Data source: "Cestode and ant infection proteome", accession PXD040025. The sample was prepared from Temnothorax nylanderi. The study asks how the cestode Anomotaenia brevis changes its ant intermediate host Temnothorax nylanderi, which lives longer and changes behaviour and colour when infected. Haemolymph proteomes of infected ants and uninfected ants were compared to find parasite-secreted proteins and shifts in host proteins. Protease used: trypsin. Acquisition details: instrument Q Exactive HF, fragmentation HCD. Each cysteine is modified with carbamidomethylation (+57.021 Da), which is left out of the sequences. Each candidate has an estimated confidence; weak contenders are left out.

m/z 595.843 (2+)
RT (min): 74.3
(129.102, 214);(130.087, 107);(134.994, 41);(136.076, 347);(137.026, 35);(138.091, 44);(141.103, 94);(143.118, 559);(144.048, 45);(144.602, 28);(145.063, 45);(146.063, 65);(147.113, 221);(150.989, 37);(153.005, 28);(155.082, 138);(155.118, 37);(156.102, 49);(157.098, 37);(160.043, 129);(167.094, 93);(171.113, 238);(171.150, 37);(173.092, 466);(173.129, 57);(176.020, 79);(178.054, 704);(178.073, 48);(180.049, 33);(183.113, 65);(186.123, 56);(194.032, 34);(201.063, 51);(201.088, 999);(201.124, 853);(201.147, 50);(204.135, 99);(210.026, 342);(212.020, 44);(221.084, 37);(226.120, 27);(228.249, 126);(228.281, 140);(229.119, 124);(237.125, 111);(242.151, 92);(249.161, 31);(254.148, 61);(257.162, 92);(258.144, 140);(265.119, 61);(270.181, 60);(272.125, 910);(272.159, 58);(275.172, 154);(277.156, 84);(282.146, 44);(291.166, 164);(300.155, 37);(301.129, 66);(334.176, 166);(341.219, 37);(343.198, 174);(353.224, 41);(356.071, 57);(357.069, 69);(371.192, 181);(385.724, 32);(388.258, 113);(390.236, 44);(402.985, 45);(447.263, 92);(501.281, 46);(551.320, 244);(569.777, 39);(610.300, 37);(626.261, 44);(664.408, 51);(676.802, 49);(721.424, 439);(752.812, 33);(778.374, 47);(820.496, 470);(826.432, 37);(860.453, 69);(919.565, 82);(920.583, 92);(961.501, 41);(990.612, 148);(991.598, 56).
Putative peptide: AEAVVGIYLQK
Assignment confidence: firm
Modified residues: none | Molecular formula: C55H91N13O16 | Bonds covered: 9 of 10 | Residues whose order the peaks leave open: A1-E2
Fragment ions:
- 201.088: b_2
- 272.125: b_3
- 143.118: internal-AV-28
- 820.496: y_7
- 173.092: a_2
- 721.424: y_6
- 136.076: imm Y
- 551.320: y_4
- 171.113: internal-AV
- 147.113: y_1
- 129.102: y_1-18
- 371.192: b_4
- 343.198: a_4
- 334.176: internal-GIY
- 275.172: y_2
- 258.144: y_2-17
- 388.258: y_3
- 130.087: y_1-17
- 447.263: internal-GIYL
- 242.151: internal-LQ
- 257.162: y_2-18
- 277.156: internal-IY
- 919.565: y_8
- 270.181: internal-AVV
- 664.408: y_5
- 282.146: internal-EAV-18
- 157.098: internal-VG
- 300.155: internal-EAV
- 249.161: internal-IY-28